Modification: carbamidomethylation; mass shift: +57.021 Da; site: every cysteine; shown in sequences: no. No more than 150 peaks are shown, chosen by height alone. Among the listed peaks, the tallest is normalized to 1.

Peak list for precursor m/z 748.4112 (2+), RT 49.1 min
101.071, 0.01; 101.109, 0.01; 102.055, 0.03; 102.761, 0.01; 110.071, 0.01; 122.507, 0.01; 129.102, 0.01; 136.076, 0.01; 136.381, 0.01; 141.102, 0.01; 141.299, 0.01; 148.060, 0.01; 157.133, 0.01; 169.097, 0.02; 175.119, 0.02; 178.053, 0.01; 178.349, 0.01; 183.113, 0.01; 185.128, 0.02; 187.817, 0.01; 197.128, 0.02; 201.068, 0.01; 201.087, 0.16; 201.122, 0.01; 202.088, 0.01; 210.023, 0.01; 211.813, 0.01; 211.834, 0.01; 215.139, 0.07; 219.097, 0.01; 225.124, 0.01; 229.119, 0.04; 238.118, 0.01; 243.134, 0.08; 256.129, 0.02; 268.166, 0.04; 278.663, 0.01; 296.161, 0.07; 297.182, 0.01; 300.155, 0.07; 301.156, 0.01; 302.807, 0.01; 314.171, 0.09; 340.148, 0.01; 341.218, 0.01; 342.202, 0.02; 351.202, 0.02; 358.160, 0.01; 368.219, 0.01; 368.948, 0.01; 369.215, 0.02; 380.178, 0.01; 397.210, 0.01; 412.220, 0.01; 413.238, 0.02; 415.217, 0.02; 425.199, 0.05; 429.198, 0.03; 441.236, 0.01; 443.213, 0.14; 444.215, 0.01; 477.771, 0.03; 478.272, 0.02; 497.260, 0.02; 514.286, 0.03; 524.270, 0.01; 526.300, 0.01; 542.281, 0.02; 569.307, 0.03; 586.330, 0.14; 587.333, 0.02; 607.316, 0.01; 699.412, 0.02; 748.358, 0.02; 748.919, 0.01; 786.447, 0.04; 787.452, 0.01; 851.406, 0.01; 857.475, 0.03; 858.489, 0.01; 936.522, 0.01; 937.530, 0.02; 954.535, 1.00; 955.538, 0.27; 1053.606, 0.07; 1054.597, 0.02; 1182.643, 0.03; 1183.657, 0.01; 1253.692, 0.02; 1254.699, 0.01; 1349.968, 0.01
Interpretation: ELAEVPASIPVNTR
Probability: 0.99
Next best: none
Calculated mass: 1494.8042 Da
Precursor mass error: +2.4 ppm
Share of listed intensity explained: 86%
Cleavages seen: 9 of 13
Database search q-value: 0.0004
Fragment annotation: 954.535 -> y9+; 955.538 -> y9+ M+1; 201.087 -> int. AE; 586.330 -> y5+; 443.213 -> b4+; 314.171 -> b3+; 243.134 -> b2+; 1053.606 -> y10+; 296.161 -> b3-H2O+; 215.139 -> a2+; 300.155 -> int. AEV; 425.199 -> b4-H2O+; 786.447 -> y7+; 268.166 -> int. VPA; 229.119 -> int. EV; 569.307 -> y5-NH3+; 514.286 -> a5+; 1182.643 -> y11+; 477.771 -> y9++; 102.055 -> a1+; 857.475 -> y8+; 185.128 -> int. LA; 413.238 -> int. LAEV; 542.281 -> b5+; 699.412 -> y6+; 415.217 -> a4+; 587.333 -> y5+ M+1; 175.119 -> y1+; 169.097 -> int. PA; 478.272 -> y9++ M+1; 1253.692 -> y12+; 197.128 -> int. VP; 256.129 -> int. PAS; 369.215 -> int. PASI; 444.215 -> b4+ M+1; 201.122 -> int. SI; 397.210 -> int. AEVP; 936.522 -> y9-H2O+; 225.124 -> b2-H2O+; 141.102 -> int. PA-CO; 787.452 -> y7+ M+1; 183.113 -> int. SI-H2O; 157.133 -> int. LA-CO; 1254.699 -> y12+ M+1; 524.270 -> b5-H2O+; 301.156 -> int. AEV M+1; 238.118 -> int. PAS-H2O; 202.088 -> int. AE M+1; 412.220 -> int. PVNT

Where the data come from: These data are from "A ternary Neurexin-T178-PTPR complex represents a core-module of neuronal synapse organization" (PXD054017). The study covers Mus musculus and Rattus norvegicus. Peptides were generated by digestion with trypsin.